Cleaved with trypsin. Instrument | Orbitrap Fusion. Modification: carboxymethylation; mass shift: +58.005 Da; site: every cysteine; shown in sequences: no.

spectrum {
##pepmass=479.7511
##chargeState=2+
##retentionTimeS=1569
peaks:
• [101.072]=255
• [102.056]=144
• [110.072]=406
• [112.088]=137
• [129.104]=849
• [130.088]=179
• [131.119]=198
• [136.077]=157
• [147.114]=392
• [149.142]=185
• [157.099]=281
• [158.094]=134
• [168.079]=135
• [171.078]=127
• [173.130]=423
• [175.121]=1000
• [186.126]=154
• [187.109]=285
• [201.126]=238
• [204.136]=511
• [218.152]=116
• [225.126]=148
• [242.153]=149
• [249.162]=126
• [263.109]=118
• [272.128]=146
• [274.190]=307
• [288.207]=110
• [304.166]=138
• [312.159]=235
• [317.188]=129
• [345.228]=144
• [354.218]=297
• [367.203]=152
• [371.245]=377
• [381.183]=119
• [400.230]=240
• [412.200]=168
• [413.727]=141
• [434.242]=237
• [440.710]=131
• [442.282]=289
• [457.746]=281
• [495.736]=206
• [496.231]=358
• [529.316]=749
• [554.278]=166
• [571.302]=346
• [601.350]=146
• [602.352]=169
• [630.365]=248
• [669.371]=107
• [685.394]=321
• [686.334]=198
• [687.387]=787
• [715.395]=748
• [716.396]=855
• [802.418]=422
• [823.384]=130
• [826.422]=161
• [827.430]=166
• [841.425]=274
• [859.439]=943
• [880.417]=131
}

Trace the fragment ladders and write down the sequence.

Precursor m/z = 479.7511, charge = 2+, neutral mass = 957.488 Da.

Start at 19.018 (water plus a proton) and follow the y series from the C-terminus:
y1 175.121: +156.103 = R
y2 274.190: +99.069 = V
y3 371.245: +97.055 = P
y4 442.282: +71.037 = A
y5 529.316: +87.034 = S
y6 630.365: +101.049 = T
y7 687.387: +57.022 = G
y8 802.418: +115.031 = perhaps D
y9 859.439: +57.021 = G
Step from the final y ion to the whole peptide (MH+): 99.06 = V

b ions, from the N-terminus, starting at a proton (1.007):
b ion 157.099: +156.092 = a gap that could be R, or G + V
b ion 272.128: +115.029 = perhaps D

From these steps alone: VG<115.029>GTSAPVR.

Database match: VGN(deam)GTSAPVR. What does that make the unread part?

N(deam) accounts for the 115.029 gap (calc. 115.027).
Whole peptide: calculated 957.488 Da, measured 957.488.

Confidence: very strong
Assigned peaks: [(112.09, "R-NH3 immonium"), (129.10, "a2"), (157.10, "b2"), (158.09, "y1-NH3"), (175.12, "y1"), (272.13, "b3"), (274.19, "y2"), (354.22, "y3-NH3"), (371.25, "y3"), (442.28, "y4"), (529.32, "y5"), (630.37, "y6"), (669.37, "y7-H2O"), (687.39, "y7"), (802.42, "y8"), (841.43, "y9-H2O"), (859.44, "y9")]